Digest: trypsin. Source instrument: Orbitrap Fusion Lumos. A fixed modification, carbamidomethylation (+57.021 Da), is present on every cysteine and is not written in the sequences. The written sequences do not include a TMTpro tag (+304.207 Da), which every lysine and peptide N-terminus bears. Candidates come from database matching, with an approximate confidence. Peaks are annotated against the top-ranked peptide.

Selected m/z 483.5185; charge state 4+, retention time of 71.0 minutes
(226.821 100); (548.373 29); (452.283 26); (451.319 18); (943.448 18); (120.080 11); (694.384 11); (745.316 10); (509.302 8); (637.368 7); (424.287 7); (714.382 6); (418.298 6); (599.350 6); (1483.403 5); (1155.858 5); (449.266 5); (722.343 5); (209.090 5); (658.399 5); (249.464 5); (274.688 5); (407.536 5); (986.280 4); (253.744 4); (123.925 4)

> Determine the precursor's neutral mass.
Computed: 1930.045 Da. Method: (m/z − 1.00728) × 4.

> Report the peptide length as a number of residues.
Residues: 11.

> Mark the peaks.
y1 +K = 451.319, y2 +P = 548.373, y2 2+ = 274.688, b1 +F = 452.283, b2 +F = 599.350, b3 +D = 714.382, b5 +ND = 943.448, a1 = 424.287, F immonium = 120.080

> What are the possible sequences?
{"FFDNDVNQVPK": "almost certain, 99%"}

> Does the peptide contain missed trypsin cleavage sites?
The peptide contains none.

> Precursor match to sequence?
m/z calculated: 483.5184. Resulting error: +0.2 ppm.

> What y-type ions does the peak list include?
y1 and y2.